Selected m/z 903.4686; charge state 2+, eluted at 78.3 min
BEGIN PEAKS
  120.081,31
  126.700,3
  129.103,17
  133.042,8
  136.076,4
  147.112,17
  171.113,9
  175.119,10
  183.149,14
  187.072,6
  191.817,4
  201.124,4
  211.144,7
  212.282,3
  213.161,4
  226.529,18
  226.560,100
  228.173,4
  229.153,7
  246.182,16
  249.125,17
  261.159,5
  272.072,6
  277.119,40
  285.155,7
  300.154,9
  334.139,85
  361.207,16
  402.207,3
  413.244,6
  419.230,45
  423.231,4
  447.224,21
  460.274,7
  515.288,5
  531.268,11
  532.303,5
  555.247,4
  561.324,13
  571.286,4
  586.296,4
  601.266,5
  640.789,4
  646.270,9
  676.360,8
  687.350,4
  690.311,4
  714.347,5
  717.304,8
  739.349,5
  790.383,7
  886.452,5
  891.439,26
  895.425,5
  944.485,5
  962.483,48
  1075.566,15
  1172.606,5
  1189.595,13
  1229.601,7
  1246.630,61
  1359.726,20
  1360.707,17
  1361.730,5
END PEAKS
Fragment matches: imm F 120.081 | y1-H2O 129.103 | y1 147.112 | int. GL 171.113 | int. EG 187.072 | int. TV 201.124 | y2-H2O 228.173 | y2-NH3 229.153 | y2 246.182 | a2 249.125 | b2 277.119 | int. IGN 285.155 | int. EGL 300.154 | b3 334.139 | y3 361.207 | a4 419.230 | b4 447.224 | y4 460.274 | y5 561.324 | y11-H2O++ 586.296 | y6 676.360 | b7-NH3 714.347 | y7 790.383 | y8 891.439 | y9-H2O 944.485 | y9 962.483 | y10 1075.566 | y11 1189.595 | y12-NH3 1229.601 | y12 1246.630 | y13 1359.726
First choice: FEGLIGNIATNDTVDVK [0.99]
Modifications: none
Elemental formula: C79H128N20O28
Share of listed intensity explained: 66%
Bond coverage: 15 of 16
From protein: S-layer protein (Ferpe_0956, H9UC23)
Protein's organism: Fervidobacterium pennivorans
Observed mass: 1804.923 Da

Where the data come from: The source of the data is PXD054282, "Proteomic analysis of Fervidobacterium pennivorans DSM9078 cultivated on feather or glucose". The biological material was derived from Fervidobacterium pennivorans DSM 9078. Enzyme used for proteolysis: trypsin. Instrument used: Orbitrap Exploris 480.